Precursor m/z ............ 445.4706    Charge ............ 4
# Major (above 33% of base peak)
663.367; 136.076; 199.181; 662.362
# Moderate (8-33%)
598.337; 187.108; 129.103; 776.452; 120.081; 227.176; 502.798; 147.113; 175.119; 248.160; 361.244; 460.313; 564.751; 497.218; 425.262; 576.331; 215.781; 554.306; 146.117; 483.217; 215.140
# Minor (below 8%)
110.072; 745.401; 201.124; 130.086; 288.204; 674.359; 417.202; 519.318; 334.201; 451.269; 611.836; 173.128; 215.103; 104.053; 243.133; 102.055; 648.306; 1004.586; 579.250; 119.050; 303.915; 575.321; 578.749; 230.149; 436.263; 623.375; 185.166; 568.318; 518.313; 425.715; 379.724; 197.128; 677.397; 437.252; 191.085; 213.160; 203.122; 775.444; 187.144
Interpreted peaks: 147.113 is y1 +K | 248.160 is y2 +T | 361.244 is y3 +L | 460.313 is y4 +V | 623.375 is y5 +Y | 417.202 is b7 2+ | 497.218 is b8 2+ +C(cam) | 578.749 is b9 2+ +Y | 129.103 is y1-H2O | 130.086 is y1-NH3 | 230.149 is y2-H2O | 110.072 is immonium H | 120.081 is immonium F | 136.076 is immonium Y | 579.250 is b9 2+ iso1
Candidate: KFTFHGDC(cam)YYVLTK
Est. probability: 99%
Modified residues: carbamidomethylation on C8
Calculated mass: 1777.8498 Da
Explained intensity: 30%
From protein: Mucin-2 (Muc2, Q80Z19)
Taxon: Mus musculus
Precursor neutral mass: 1777.853 Da
Residues whose order the peaks leave open: K1-D7

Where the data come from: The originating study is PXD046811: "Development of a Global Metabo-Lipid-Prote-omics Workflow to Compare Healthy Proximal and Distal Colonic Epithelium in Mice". Taxonomy: Mus musculus. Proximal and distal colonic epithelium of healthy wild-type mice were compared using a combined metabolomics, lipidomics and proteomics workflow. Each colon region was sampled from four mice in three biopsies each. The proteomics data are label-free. Experimental condition: genotype: wild type; health: healthy. The proteins had been digested by trypsin. The instrument in this experiment was Q Exactive HF-X; ions were fragmented by HCD.